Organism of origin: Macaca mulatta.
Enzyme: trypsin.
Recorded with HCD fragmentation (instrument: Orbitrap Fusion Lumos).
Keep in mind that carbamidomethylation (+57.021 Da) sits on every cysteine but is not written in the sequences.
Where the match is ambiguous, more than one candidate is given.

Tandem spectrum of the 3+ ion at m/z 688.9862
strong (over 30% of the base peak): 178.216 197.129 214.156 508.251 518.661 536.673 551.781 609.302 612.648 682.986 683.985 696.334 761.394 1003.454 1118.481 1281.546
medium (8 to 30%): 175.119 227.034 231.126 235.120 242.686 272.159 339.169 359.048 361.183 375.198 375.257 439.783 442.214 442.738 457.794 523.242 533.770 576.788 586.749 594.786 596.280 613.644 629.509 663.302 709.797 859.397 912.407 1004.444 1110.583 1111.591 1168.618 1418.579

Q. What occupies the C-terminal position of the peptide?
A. Residue: arginine (R).

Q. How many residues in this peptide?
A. It contains 17 residues.

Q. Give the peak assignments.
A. y1 = 175.119 | y3 = 361.183 | y4 = 508.251 | y5 = 609.302 | y6 = 696.334 | y7 = 859.397 | y9 = 1003.454 | y10 = 1118.481 | y11 = 1281.546 | y12 2+ = 709.797 | y15 2+ = 912.407 | b3-NH3 = 339.169 | b8-NH3 2+ = 523.242 | b10-H2O 2+ = 594.786 | a2 = 214.156 | precursor-H2O 3+ = 682.986

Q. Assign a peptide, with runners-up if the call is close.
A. QLNYKHYDGSYSTFGER (99%)